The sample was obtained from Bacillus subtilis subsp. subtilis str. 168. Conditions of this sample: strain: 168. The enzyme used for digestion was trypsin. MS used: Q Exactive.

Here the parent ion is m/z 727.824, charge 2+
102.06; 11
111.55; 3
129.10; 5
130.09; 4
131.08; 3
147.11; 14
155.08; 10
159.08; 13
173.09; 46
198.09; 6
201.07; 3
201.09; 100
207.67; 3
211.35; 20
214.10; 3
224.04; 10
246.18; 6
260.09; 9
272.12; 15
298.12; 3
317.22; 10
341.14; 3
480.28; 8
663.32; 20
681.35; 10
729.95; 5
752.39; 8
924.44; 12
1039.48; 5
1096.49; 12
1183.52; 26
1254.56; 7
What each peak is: imm(E) (102.06); y(1)-H2O (129.10); y(1)-NH3 (130.09); int(AS-CO) (131.08); y(1) (147.11); int(AS) (159.08); a(2) (173.09); b(2) (201.09); y(2) (246.18); int(SGD) (260.09); b(3) (272.12); y(3) (317.22); b(4)-H2O (341.14); y(4) (480.28); y(6) (681.35); y(7) (752.39); y(9) (924.44); y(10) (1039.48); y(11) (1096.49); y(12) (1183.52); y(13) (1254.56)
Peptide: AEASGDGDASNYAVK
Assignment confidence: 0.99
Formula: C59H91N17O26
Calculated mass: 1453.6321 Da
Bonds covered: 11 of 14
From protein: RNA polymerase sigma-54 factor (sigL, P24219)
Species: Bacillus subtilis
Order not shown by the fragments: A1-E2, G7-D8, S10-N11